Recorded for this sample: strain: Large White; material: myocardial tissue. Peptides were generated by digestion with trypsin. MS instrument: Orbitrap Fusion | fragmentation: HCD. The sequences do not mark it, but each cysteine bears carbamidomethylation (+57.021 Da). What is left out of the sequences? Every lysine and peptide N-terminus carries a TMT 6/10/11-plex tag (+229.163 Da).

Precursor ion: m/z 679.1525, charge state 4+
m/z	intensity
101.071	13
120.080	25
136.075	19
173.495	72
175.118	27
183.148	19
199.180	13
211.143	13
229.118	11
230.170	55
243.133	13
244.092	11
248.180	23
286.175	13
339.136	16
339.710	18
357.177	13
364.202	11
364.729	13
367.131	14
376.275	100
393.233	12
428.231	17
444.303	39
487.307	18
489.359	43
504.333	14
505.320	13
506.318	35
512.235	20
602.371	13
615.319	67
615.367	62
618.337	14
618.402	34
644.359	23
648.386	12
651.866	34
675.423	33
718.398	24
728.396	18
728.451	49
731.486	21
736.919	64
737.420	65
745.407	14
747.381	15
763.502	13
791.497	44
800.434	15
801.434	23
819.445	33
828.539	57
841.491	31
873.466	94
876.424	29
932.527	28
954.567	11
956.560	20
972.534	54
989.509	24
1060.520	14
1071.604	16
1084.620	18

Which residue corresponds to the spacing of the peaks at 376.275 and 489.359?
Difference 113.084, in line with leucine or isoleucine (L/I) (residue mass 113.084).

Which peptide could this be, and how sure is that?
TLPHLPGLEDLGIQATPLELK (prob. 0.99)

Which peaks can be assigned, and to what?
* 376.275 = y1
* 489.359 = y2
* 618.402 = y3
* 731.486 = y4
* 828.539 = y5
* 444.303 = b2
* 339.710 = b4 2+
* 791.497 = b5
* 651.866 = b10 2+
* 736.919 = b12 2+
* 763.502 = a5
* 512.235 = int(PGLED)
* 101.071 = imm(Q)
* 230.170 = intact tag
* 737.420 = b12 2+ isotope